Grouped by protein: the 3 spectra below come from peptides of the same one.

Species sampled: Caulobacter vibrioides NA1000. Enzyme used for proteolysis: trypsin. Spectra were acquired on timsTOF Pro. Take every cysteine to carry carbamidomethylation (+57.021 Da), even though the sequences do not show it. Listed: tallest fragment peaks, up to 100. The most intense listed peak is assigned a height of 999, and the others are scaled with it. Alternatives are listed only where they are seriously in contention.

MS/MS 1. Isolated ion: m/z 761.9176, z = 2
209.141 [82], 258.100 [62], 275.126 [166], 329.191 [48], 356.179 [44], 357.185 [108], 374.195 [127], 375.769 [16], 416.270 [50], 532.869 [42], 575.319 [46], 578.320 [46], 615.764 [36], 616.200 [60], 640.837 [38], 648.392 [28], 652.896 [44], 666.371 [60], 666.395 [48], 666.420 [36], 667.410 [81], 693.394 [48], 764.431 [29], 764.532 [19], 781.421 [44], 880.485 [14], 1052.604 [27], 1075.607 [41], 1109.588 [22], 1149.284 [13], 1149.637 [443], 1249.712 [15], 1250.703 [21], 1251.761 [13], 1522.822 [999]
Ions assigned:
666.395 y5
781.421 y6
880.485 y7
1052.604 y9
1149.637 y10
575.319 y10^2+
693.394 y12^2+
275.126 b2
374.195 b3
356.179 b3-H2O
1522.822 p
Putative IDs:
- HHVPATVDHIIQR [firm]

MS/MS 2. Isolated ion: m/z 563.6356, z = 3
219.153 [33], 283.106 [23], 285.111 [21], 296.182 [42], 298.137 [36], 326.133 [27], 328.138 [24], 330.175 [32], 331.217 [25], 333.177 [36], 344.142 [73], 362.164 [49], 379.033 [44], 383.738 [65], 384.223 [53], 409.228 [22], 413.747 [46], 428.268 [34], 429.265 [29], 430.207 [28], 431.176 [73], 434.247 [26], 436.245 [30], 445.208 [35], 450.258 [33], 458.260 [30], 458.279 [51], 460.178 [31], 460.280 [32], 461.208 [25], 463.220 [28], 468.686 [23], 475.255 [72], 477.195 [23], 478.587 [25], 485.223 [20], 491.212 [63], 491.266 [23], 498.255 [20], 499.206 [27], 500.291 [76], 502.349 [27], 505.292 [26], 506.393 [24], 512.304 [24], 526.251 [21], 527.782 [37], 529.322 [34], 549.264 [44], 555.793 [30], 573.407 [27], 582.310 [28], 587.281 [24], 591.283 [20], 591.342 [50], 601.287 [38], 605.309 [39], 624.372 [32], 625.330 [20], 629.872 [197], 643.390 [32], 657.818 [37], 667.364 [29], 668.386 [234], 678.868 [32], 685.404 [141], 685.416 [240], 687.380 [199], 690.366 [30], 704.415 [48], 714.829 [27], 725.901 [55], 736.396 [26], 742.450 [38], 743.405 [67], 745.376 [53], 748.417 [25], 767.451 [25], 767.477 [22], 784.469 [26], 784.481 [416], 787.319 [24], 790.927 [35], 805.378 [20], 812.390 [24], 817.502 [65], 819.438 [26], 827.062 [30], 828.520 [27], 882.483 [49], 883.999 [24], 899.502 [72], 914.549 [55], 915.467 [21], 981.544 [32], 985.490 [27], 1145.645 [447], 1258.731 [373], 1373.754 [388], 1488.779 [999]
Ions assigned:
331.217 y2
685.416 y6
784.481 y7
899.502 y8
450.258 y8^2+
1145.645 y10
1258.731 y11
629.872 y11^2+
1373.754 y12
687.380 y12^2+
1488.779 y13
431.176 b4
668.386 y6-NH3
767.451 y7-NH3
383.738 y7-H2O^2+
882.483 y8-NH3
981.544 y9-NH3
678.868 y12-NH3^2+
298.137 b3-H2O
526.251 b5-H2O
475.255 int(DLFV)
491.212 int(DDLF)
Putative IDs:
- SIDDLFVDVPVSARR [firm]

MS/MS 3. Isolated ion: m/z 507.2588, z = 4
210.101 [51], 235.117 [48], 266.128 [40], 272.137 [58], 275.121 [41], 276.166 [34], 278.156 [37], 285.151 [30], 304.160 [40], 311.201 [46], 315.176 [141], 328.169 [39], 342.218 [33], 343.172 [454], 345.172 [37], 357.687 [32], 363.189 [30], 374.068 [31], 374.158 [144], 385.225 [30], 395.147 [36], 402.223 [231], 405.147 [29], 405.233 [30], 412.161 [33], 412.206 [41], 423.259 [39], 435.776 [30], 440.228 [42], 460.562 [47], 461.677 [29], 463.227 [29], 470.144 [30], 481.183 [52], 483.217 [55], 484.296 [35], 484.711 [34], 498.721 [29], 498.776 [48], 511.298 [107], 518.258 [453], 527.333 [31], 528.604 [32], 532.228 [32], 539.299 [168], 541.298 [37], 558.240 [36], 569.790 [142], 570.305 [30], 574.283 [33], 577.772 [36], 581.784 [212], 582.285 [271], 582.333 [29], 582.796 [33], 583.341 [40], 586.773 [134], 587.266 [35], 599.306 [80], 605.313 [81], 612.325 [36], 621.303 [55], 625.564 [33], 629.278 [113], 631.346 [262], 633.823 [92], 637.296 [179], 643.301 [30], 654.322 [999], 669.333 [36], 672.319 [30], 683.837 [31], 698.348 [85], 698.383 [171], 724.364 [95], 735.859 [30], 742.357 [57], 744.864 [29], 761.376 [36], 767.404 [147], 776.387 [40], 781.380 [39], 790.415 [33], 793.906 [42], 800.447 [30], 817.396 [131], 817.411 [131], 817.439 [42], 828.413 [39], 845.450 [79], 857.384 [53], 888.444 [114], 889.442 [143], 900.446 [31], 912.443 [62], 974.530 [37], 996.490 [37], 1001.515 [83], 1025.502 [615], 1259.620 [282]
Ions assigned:
304.160 y2
518.258 y4
631.346 y5
817.411 y7
888.444 y8
1025.502 y9
581.784 y10^2+
1259.620 y11
793.906 y14^2+
272.137 b2
343.172 b3
440.228 b4
539.299 b5
654.322 b6
767.404 b7
1001.515 b9
569.790 b10^2+
605.313 b11^2+
633.823 b12^2+
698.348 b13^2+
385.225 y3-H2O
621.303 y11-H2O^2+
735.859 y13-NH3^2+
637.296 b6-NH3
315.176 a3
511.298 a5
266.128 int(HAG)
629.278 int(PHHAGE)
582.285 y10^2+ isotope
Putative IDs:
- RDAPVDLPHHAGELDVER [firm]

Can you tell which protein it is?
Probable glycine dehydrogenase (decarboxylating) subunit 1 (gcvPA, B8H4V4).

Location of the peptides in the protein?
SIDDLFVDVPVSARR (22-36), RDAPVDLPHHAGELDVER (36-53), HHVPATVDHIIQR (79-91).

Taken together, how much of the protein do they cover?
The sequence coverage is 45 of 448 residues, equal to 10%.